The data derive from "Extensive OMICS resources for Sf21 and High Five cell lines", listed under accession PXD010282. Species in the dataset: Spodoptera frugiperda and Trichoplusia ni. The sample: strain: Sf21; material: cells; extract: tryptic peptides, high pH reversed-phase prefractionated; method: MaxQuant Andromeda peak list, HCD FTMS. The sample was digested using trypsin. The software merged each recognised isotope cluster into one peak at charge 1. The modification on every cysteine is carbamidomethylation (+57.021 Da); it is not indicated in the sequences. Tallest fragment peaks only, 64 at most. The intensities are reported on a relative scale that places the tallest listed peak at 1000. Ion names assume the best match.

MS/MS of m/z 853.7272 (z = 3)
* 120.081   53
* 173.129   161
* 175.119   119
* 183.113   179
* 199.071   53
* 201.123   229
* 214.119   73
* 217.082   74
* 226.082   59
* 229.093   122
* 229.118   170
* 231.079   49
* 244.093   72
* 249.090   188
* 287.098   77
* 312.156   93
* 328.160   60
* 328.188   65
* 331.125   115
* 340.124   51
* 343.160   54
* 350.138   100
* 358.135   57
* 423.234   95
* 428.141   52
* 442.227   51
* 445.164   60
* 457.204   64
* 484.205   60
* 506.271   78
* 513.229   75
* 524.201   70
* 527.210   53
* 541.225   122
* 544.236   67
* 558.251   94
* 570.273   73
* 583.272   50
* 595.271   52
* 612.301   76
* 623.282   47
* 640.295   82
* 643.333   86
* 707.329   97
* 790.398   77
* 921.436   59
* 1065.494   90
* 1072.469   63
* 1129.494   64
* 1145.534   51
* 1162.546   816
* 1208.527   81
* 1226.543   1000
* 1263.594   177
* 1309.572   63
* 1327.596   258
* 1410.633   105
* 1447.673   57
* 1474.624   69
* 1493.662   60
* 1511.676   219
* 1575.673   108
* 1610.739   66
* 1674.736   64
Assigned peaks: [(175.119, "y1"), (423.234, "y3"), (570.273, "y4"), (707.329, "y5"), (1072.469, "y8"), (1129.494, "y9"), (1226.543, "y10"), (1327.596, "y11"), (1474.624, "y12"), (1575.673, "y13"), (1674.736, "y14"), (201.123, "b2"), (558.251, "b5"), (506.271, "y4-CH4SO"), (643.333, "y5-CH4SO"), (790.398, "y6-CH4SO"), (921.436, "y7-CH4SO"), (1065.494, "y9-CH4SO"), (1162.546, "y10-CH4SO"), (1208.527, "y10-H2O"), (1263.594, "y11-CH4SO"), (1309.572, "y11-H2O"), (1410.633, "y12-CH4SO"), (1511.676, "y13-CH4SO"), (1610.739, "y14-CH4SO"), (183.113, "b2-H2O"), (312.156, "b3-H2O"), (541.225, "b5-NH3"), (640.295, "b6-NH3"), (173.129, "a2"), (199.071, "int. SE-H2O"), (214.119, "int. NV"), (217.082, "int. SE"), (226.082, "int. EN-H2O"), (229.093, "int. NN"), (229.118, "int. VE"), (231.079, "int. TM[Oxidation]-H2O"), (244.093, "int. EN"), (249.090, "int. TM[Oxidation]"), (328.160, "int. NNV"), (328.188, "int. VEV"), (331.125, "int. SEN"), (340.124, "int. ENN-H2O"), (343.160, "int. NVE"), (350.138, "int. TM[Oxidation]T"), (358.135, "int. ENN"), (442.227, "int. NVEV"), (457.204, "int. ENNV"), (120.081, "F immonium")]
Matches:
#1 LSENNVEVVTM[Oxidation]TPGSMFHM[Oxidation]FTR [0.99]
Formula: C109H171N29O36S3; Mass error: -0.2 ppm; Neutral mass: 2558.160 Da; Residues whose order the peaks leave open: L1-S2, E3-N5, V6-V8, S15-F17, F20-T21